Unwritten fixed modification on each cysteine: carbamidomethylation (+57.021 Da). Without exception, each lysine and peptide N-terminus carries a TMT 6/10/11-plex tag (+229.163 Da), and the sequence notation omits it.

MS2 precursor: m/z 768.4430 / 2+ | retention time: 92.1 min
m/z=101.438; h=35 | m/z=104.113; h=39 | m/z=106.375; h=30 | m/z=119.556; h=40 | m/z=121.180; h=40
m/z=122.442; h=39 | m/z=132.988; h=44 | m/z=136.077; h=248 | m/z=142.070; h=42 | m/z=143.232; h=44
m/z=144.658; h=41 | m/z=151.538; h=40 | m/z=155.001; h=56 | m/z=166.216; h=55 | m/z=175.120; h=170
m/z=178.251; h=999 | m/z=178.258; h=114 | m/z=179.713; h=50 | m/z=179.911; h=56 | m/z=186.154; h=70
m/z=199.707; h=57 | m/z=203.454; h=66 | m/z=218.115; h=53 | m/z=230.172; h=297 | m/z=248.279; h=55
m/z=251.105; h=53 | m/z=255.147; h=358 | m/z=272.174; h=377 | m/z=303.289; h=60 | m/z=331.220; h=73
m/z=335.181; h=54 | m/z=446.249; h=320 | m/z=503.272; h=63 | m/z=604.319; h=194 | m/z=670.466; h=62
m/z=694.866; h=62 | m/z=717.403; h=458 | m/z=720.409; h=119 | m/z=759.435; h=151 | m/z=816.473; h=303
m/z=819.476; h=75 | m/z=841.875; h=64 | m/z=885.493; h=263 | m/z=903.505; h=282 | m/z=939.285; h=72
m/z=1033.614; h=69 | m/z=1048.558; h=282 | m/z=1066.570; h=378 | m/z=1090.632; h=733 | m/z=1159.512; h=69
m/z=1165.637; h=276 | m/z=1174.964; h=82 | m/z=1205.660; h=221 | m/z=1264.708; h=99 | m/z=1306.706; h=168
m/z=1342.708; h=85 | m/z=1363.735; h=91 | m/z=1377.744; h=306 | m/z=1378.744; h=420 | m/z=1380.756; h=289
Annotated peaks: y1 +R 175.12 | y2 +P 272.17 | y6 720.41 | y7 +V 819.48 | y9 +TL 1033.61 | y10 +G 1090.63 | y11 +D 1205.66 | b1 +T 331.22 | b2 +D 446.25 | b3 +G 503.27 | b4 +T 604.32 | b5 +L 717.40 | b6 +V 816.47 | b7 +S 903.51 | b8 +Y 1066.57 | b9 +V 1165.64 | b10 +V 1264.71 | y2-NH3 255.15 | b7-H2O 885.49 | b8-H2O 1048.56 | precursor-H2O 2+ 759.44 | internal SY 251.11 | Y immonium 136.08 | intact tag 230.17
Likeliest peptide: TDGTLVSYVVPR
Estimated confidence: very high
PTMs: only the fixed ones; Formula: C66[13C]4H115N16[15N]O21; Theoretical neutral mass: 1534.8558 Da; Matched intensity: 60%; Bonds covered: 11 of 11; Protein: Peptidase U62 modulator of DNA gyrase (Dhaf_4088, B8FT81); Residues: 167-178; Organism: Desulfitobacterium hafniense; Precursor neutral mass: 1534.871 Da; Order taken from the database: none

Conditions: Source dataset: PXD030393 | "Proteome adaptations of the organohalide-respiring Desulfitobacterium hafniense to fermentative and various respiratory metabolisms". Sample source (organism): Desulfitobacterium hafniense DCB-2. Sample details: strain: DCB-2; material: cells; extract: OFF-Gel peptide fraction; fraction: 08. Digestion: trypsin. Setup: Orbitrap Fusion Lumos, HCD.